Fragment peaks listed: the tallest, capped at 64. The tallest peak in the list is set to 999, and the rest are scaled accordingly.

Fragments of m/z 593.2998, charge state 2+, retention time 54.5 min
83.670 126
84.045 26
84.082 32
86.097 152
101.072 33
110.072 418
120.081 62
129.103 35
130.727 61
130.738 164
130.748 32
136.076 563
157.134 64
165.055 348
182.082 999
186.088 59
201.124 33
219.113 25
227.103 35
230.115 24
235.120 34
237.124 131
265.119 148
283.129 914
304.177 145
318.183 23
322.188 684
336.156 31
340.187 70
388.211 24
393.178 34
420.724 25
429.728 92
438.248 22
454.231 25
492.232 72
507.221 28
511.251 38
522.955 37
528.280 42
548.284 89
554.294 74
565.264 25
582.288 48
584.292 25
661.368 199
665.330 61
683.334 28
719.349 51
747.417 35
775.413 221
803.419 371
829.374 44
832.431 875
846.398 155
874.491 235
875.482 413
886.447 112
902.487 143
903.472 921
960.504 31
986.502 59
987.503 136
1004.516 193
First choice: AIHPELNGATY, probability 99%
Calculated monoisotopic mass: 1184.5826 Da; Error: +2.1 ppm; Cleavages seen: 7 of 10; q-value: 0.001; From protein: C-terminal-binding protein 2 (CTBP2, P56545); Residues: 375-385; Organism: Homo sapiens; Order not shown by the fragments: A1-H3, P4-E5
What each peak is:
84.05  immonium E-18
86.10  immonium L/I
110.07  immonium H
136.08  immonium Y
157.13  a2
182.08  y1
227.10  int. PE
230.12  int. GAT
235.12  int. HP
265.12  y2-18
283.13  y2
304.18  b3-18
322.19  b3
336.16  y3-18
340.19  int. PEL
388.21  b7^2
393.18  y4-18
454.23  int. PELN
492.23  y9-18^2
507.22  y5-18
511.25  int. PELNG
548.28  b5
582.29  int. PELNGA
584.29  p-18^2
661.37  b6
747.42  a7
775.41  b7
832.43  b8
846.40  y8-18
886.45  b9-17
903.47  b9
986.50  b10-18
1004.52  b10

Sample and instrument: Sample source (organism): Homo sapiens. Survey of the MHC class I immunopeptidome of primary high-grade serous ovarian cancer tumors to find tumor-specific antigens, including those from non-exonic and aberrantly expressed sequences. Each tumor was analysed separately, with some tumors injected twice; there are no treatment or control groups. The sample: material: ovarian tumor tissue; clinical group: high-grade serous ovarian carcinoma; extract: MHC class I immunoprecipitated peptides (W6/32). The peptides under study were measured in the absence of a protease digestion step. Instrument | Q Exactive HF.